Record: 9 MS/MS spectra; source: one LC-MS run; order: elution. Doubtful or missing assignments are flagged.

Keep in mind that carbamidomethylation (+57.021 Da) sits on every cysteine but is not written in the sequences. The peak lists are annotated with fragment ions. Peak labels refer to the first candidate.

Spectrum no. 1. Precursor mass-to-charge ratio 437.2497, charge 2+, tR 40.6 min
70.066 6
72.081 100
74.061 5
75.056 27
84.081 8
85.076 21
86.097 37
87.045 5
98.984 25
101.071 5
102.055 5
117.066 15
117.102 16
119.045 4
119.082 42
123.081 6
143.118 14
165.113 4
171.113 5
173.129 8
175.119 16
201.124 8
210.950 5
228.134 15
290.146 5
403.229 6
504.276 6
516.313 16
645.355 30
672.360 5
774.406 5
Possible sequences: unknown

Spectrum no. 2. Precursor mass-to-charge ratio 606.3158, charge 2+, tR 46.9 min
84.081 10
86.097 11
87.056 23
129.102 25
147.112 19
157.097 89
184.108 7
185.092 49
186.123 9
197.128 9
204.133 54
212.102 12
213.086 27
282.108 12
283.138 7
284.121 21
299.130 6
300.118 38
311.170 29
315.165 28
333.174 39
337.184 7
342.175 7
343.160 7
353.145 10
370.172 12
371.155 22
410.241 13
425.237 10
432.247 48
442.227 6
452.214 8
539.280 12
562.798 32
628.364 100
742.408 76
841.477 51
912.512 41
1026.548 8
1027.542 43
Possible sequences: none found

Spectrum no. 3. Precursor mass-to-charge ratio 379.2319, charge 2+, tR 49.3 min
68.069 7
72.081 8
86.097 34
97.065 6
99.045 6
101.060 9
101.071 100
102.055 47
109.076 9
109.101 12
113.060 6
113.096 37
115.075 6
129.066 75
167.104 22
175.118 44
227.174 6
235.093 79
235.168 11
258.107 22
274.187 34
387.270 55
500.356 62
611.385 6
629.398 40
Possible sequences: no peptide assigned

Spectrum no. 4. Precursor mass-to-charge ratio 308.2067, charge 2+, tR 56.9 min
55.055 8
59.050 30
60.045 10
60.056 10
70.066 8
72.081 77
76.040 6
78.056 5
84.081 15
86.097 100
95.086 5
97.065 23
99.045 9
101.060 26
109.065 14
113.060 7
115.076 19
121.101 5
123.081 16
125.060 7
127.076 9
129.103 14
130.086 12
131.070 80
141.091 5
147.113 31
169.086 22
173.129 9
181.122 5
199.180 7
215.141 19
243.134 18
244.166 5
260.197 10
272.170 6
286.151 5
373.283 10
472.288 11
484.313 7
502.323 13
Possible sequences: unidentified

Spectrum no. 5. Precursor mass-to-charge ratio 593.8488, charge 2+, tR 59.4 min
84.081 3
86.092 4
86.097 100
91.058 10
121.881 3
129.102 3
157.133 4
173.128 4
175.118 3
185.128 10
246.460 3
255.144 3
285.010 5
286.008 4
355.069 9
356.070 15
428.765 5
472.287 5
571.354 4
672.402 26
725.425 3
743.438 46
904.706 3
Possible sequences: unassigned

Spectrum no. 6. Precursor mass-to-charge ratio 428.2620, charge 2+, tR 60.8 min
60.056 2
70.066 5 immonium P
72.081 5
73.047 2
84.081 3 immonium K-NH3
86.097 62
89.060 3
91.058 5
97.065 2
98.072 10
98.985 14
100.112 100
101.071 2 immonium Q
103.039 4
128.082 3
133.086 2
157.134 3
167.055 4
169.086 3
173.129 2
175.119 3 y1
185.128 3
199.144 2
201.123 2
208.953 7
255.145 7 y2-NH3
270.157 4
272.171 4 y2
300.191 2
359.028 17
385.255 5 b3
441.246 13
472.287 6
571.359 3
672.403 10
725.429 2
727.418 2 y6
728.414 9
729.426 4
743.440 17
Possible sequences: {"KKQQAPR": "60%"}

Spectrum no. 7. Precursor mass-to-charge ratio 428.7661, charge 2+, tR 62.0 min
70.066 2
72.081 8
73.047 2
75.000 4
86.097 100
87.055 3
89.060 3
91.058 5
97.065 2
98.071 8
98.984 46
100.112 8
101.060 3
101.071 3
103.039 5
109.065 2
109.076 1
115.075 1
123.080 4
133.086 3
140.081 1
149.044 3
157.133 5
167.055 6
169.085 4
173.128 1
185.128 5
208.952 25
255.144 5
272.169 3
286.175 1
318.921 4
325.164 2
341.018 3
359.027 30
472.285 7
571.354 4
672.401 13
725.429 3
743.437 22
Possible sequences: unidentified

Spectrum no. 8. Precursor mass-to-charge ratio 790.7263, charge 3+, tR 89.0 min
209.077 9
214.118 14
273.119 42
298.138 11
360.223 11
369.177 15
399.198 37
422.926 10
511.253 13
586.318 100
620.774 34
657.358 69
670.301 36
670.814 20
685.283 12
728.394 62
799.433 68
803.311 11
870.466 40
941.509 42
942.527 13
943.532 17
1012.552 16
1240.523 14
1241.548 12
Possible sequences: unknown

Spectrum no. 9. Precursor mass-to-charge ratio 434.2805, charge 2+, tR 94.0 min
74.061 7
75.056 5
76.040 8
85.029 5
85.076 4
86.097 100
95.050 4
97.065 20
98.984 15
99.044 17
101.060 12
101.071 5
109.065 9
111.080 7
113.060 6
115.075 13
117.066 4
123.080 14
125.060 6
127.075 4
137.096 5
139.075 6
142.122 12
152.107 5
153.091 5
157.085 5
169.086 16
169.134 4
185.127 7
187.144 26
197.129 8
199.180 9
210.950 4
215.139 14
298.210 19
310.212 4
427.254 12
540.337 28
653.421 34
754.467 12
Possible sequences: none found

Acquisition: This one is from Chlamydomonas reinhardtii. Experimental condition: material: soluble secretome of mating gametes; extract: SDS-PAGE gel slice, tryptic digest. Digestion of the proteins employed trypsin. Note that the instrument was Orbitrap Fusion.